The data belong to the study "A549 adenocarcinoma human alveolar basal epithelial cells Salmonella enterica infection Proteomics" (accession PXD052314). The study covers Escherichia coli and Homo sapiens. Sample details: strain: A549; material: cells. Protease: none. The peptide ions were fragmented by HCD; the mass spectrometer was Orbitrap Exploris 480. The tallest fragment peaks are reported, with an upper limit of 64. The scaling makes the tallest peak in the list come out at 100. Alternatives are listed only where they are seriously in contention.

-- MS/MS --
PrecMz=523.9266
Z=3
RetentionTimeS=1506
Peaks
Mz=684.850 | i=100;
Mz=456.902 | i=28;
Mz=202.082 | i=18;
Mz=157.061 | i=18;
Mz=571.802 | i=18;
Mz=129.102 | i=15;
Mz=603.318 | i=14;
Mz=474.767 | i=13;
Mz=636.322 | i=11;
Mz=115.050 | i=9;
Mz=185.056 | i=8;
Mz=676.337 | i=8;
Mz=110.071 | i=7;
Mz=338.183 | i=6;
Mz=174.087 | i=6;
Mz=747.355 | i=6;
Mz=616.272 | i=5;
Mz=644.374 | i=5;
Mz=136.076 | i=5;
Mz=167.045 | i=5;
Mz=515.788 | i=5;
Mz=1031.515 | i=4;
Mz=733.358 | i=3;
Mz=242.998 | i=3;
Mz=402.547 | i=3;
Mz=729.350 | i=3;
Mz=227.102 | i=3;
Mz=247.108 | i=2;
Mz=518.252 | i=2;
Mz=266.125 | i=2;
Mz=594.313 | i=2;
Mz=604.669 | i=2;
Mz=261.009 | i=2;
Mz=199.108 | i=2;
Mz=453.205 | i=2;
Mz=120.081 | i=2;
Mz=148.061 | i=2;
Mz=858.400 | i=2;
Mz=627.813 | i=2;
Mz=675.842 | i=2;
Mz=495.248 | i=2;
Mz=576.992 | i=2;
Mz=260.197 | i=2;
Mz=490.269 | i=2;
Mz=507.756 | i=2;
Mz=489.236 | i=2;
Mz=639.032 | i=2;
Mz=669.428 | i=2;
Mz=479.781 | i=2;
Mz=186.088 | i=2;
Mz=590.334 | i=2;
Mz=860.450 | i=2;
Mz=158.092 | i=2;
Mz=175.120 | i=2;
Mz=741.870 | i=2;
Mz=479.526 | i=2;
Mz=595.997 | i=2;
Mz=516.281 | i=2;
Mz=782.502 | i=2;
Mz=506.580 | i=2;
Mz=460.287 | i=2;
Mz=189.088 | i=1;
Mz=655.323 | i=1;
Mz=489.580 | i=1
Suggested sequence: SNPEKRELYDRY
Certainty: 0.99
Mass error: -0.2 ppm
Intensity explained: 60%
From protein: DnaJ homolog subfamily A member 2 (DNAJA2, O60884)
Location: 58-69
Order not fixed by the main ion series: R11-Y12
Peak assignments: y2 (338.183), y3 (453.205), y4 (616.272), y5 (729.350), y6 (858.400), y7^2 (507.756), y8^2 (571.802), y9^2 (636.322), y10^2 (684.850), y10^3 (456.902), y11^2 (741.870), b2 (202.082), y9-NH3^2 (627.813), y10-H2O^2 (675.842), y10-NH3^2 (676.337), y11-NH3^2 (733.358), b2-NH3 (185.056), a2 (174.087), prec-NH3^3 (518.252), internal PE-CO (199.108), internal PE (227.102), imm. Y (136.076)